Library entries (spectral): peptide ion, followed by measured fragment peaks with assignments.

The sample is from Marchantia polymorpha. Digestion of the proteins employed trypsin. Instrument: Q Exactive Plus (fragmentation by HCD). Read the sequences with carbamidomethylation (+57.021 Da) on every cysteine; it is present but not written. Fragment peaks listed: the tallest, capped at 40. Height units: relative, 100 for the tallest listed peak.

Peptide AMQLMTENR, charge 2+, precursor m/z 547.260
  mz[101.0711]=58 imm. Q
  mz[104.0530]=20 imm. M
  mz[120.0807]=7
  mz[127.0865]=58
  mz[129.0653]=12
  mz[129.1020]=29
  mz[130.0857]=9
  mz[136.0752]=14
  mz[143.1175]=12
  mz[147.1123]=13
  mz[155.0812]=9
  mz[157.1328]=9
  mz[159.0762]=9
  mz[159.0909]=7
  mz[159.1125]=15
  mz[175.0894]=65 a2
  mz[175.1182]=28 y1
  mz[187.1068]=9
  mz[203.0842]=35 b2
  mz[214.1542]=11
  mz[260.1056]=11 internal MQ
  mz[289.1609]=22 y2
  mz[325.6490]=7 y5^2
  mz[331.1414]=50 b3
  mz[345.2226]=52
  mz[418.2019]=16 y3
  mz[428.7029]=8
  mz[437.2141]=54 y7-H2O^2
  mz[444.2248]=8 b4
  mz[519.2493]=57 y4
  mz[530.2584]=9
  mz[597.2958]=9
  mz[650.2908]=100 y5
  mz[721.3340]=9
  mz[763.3740]=88 y6
  mz[799.3546]=10
  mz[801.4008]=10
  mz[874.4014]=23 y7-NH3
  mz[891.4291]=59 y7
  mz[957.4188]=13
Confidence: 0.99

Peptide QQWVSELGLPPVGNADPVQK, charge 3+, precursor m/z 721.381
  mz[101.0710]=5 a1
  mz[120.0806]=6
  mz[129.1019]=8 y1-H2O
  mz[136.0754]=7
  mz[147.1124]=8 y1
  mz[157.1330]=4
  mz[159.0910]=6 imm. W
  mz[169.1329]=4
  mz[185.1278]=5
  mz[257.1230]=4 b2
  mz[257.1603]=5 y2-H2O
  mz[258.1418]=7 y2-NH3
  mz[275.1705]=8 y2
  mz[294.1798]=6 internal PPV
  mz[325.1853]=4 internal PVQ
  mz[331.1967]=7
  mz[387.1874]=4 internal SELG
  mz[426.1760]=6 b3-NH3
  mz[443.2011]=4 b3
  mz[471.2909]=34 y4
  mz[512.7725]=8 y10^2
  mz[525.2454]=6 b4-NH3
  mz[554.2532]=4 internal PVGNAD
  mz[561.2993]=100 y11^2
  mz[615.3182]=6
  mz[651.3068]=35
  mz[658.3755]=4
  mz[660.3675]=7
  mz[758.3358]=5
  mz[828.4166]=9 y8
  mz[847.4285]=9
  mz[856.4611]=3
  mz[910.4365]=6 b8-H2O
  mz[911.4257]=4 b8-NH3
  mz[927.4915]=4 y9
  mz[928.4502]=10 b8
  mz[1023.5171]=4 b9-H2O
  mz[1024.5370]=18 y10
  mz[1041.5300]=5 b9
  mz[1121.5903]=21 y11
Confidence: 0.99

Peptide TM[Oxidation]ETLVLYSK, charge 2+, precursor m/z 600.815
  mz[120.0808]=13
  mz[124.0392]=12
  mz[129.1022]=23 y1-H2O
  mz[130.0862]=11 y1-NH3
  mz[136.0755]=34 imm. Y
  mz[147.1125]=33 y1
  mz[150.0547]=43
  mz[151.0626]=33
  mz[157.0969]=37
  mz[167.0813]=17
  mz[168.0654]=13
  mz[175.1187]=13
  mz[185.0918]=41 b2-CH4SO
  mz[188.0374]=10
  mz[214.0528]=87
  mz[216.1337]=13 y2-H2O
  mz[231.0791]=11 b2-H2O
  mz[234.1443]=61 y2
  mz[249.0898]=74 b2
  mz[277.0850]=13 internal M[Oxidation]E
  mz[314.1340]=10 b3-CH4SO
  mz[344.1814]=9 internal ETL
  mz[378.1320]=21 b3
  mz[397.2073]=62 y3
  mz[443.2481]=13 internal ETLV
  mz[461.1685]=9 b4-H2O
  mz[479.1776]=9 b4
  mz[487.1867]=10
  mz[510.2921]=51 y4
  mz[518.2900]=15
  mz[546.7985]=14
  mz[559.8077]=13
  mz[568.8127]=34 precursor-CH4SO^2
  mz[582.3740]=12
  mz[583.3635]=10
  mz[609.3612]=33 y5
  mz[722.4447]=27 y6
  mz[823.4905]=47 y7
  mz[934.5229]=20 y8-H2O
  mz[952.5338]=100 y8
Confidence: 0.99